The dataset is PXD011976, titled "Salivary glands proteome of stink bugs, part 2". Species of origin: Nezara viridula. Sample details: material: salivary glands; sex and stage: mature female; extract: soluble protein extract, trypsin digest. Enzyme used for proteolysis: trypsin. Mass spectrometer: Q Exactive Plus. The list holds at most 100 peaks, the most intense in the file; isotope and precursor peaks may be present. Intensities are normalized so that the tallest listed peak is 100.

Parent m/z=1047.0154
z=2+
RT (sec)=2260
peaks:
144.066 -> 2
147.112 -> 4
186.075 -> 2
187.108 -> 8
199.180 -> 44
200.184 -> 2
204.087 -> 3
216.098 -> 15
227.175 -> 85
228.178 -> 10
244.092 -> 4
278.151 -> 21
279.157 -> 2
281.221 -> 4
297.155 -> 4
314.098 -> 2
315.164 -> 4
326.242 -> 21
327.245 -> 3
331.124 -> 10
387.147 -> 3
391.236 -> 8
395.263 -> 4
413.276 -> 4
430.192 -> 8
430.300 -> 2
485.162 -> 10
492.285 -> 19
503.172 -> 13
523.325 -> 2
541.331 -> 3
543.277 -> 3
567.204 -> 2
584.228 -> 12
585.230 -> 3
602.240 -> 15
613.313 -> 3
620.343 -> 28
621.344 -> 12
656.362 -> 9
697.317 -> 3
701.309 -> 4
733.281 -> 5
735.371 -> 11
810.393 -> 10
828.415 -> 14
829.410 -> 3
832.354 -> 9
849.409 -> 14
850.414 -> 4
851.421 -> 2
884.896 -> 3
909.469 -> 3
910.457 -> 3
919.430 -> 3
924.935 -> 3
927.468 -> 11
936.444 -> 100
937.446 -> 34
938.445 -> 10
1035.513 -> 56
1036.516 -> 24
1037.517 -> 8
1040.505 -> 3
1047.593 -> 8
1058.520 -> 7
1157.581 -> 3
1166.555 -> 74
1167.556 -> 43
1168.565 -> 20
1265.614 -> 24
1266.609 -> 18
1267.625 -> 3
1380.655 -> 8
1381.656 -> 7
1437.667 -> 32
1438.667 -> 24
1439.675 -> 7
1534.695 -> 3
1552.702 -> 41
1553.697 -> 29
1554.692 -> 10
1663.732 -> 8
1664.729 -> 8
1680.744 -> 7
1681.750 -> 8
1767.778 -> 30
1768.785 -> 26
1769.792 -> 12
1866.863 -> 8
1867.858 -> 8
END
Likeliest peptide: LLVSQDGDVMVSNDGATIMK
Estimated confidence: confident
Precursor error: -0.9 ppm
Explained intensity: 92%
Protein match: T-complex protein 1 subunit epsilon (NEZAVI_LOCUS10642, A0A9P0HFU7)
Organism: Nezara viridula
Observed mass: 2092.016 Da
Assigned peaks: 147.112 y1+, 187.108 internal VS, 199.180 a2+, 200.184 a2+ isotope, 216.098 internal SQ, 227.175 b2+, 228.178 b2+ isotope, 244.092 internal QD, 278.151 y2+, 279.157 y2+ isotope, 297.155 internal VSQ-H2O, 315.164 internal VSQ, 326.242 b3+, 327.245 b3+ isotope, 331.124 internal SQD, 387.147 internal DGDV, 391.236 y3+, 395.263 b4-H2O+, 413.276 b4+, 430.192 internal VSQD, 492.285 y4+, 523.325 b5-H2O+, 541.331 b5+, 620.343 y6+, 621.344 y6+ isotope, 656.362 b6+, 735.371 y7+, 810.393 b8-H2O+, 828.415 b8+, 829.410 b8+ isotope, 832.354 y16-NH3++, 849.409 y8+, 850.414 y8+ isotope, 851.421 y8+ 2nd isotope, 909.469 b9-H2O+, 910.457 b9-NH3+, 919.430 y9-NH3+, 924.935 y18-H2O++, 927.468 b9+, 936.444 y9+, 937.446 y9+ isotope, 938.445 y9+ 2nd isotope, 1035.513 y10+, 1036.516 y10+ isotope, 1037.517 y10+ 2nd isotope, 1040.505 b10-H2O+, 1058.520 b10+, 1157.581 b11+, 1166.555 y11+, 1167.556 y11+ isotope, 1168.565 y11+ 2nd isotope, 1265.614 y12+, 1266.609 y12+ isotope, 1380.655 y13+, 1381.656 y13+ isotope, 1437.667 y14+, 1438.667 y14+ isotope, 1439.675 y14+ 2nd isotope, 1534.695 y15-H2O+, 1552.702 y15+, 1553.697 y15+ isotope, 1554.692 y15+ 2nd isotope, 1663.732 y16-NH3+, 1664.729 y16-NH3+ isotope, 1680.744 y16+, 1681.750 y16+ isotope, 1767.778 y17+, 1768.785 y17+ isotope, 1769.792 y17+ 2nd isotope, 1866.863 y18+, 1867.858 y18+ isotope